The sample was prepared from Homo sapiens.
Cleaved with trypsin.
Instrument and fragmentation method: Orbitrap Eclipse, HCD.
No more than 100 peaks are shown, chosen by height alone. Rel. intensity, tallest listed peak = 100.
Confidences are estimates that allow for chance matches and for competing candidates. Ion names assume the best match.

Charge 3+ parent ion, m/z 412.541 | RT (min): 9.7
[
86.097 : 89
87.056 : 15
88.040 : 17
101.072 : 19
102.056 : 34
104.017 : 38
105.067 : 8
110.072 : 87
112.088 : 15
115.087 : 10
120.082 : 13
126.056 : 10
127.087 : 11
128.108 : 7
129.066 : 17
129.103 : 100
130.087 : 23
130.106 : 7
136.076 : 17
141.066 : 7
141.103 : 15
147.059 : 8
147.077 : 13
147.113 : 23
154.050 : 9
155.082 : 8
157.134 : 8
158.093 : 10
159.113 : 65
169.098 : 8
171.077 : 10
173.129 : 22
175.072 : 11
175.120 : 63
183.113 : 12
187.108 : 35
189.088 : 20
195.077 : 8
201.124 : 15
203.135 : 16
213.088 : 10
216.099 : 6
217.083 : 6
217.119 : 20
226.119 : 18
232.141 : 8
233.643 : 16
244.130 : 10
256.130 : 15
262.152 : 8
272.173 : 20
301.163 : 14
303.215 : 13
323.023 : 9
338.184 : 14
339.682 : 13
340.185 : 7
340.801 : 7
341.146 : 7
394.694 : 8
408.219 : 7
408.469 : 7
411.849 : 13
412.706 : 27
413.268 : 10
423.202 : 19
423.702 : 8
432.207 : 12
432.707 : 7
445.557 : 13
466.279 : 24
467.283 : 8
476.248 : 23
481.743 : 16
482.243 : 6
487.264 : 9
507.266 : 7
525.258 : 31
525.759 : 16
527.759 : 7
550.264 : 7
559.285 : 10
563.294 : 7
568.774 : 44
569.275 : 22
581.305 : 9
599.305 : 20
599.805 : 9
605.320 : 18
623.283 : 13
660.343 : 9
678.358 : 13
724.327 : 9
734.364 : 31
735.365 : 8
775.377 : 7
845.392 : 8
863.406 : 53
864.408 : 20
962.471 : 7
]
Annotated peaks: 175.12 y1; 303.22 y2; 605.32 y4; 734.36 y5; 863.41 y6; 432.21 y6^2; 962.47 y7; 481.74 y7^2; 525.26 y8^2; 568.77 y9^2; 187.11 b2; 158.09 y1-NH3; 845.39 y6-H2O; 423.20 y6-H2O^2; 169.10 b2-H2O; 256.13 b3-H2O; 159.11 a2; 101.07 imm(Q); 102.06 imm(E); 112.09 imm(R-NH3); 423.70 y6-H2O^2 isotope; 432.71 y6^2 isotope; 482.24 y7^2 isotope; 525.76 y8^2 isotope; 569.28 y9^2 isotope; 735.37 y5 isotope; 864.41 y6 isotope
Candidates:
- VSSVEEC[+71.0371]QKR, 75%